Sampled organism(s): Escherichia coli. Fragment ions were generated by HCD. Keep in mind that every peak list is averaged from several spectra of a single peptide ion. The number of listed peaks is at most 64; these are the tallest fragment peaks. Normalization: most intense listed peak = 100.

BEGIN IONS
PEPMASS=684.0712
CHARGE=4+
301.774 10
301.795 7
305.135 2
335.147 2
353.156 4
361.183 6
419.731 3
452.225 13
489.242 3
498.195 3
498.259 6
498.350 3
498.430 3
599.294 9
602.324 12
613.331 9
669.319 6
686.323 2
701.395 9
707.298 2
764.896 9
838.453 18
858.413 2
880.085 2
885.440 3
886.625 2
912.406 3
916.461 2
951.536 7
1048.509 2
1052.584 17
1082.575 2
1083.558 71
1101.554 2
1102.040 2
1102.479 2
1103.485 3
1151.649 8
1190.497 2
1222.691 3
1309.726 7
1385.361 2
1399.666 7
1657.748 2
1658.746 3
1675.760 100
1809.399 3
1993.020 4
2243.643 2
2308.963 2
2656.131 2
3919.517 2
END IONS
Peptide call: HSQVFSTAEDNQS[Phospho]AVTIHVLQGER
Probability: 0.90
Other possibilities: HSQVFST[Phospho]AEDNQSAVTIHVLQGER (0.10)
Mods: phosphorylation on S13 | Molecular formula: C112H178N35O43P | Monoisotopic mass: 2732.2555 Da | Matched intensity: 29% | Bonds covered: 15 of 23 | Protein: Chaperone protein DnaK (dnaK, P0A6Y8) | Location: 422-445 | Taxon: Escherichia coli
Ion assignments for the leading candidate: b3-H2O 335.147 | b3 353.156 | y3 361.183 | y7 2+ 419.731 | b4 452.225 | y4 489.242 | b5 599.294 | y5 602.324 | b6 686.323 | y6 701.395 | y7 838.453 | b8 858.413 | y8 951.536 | y9 1052.584 | b10 1102.479 | b10 iso1 1103.485 | y10 1151.649 | y11 1222.691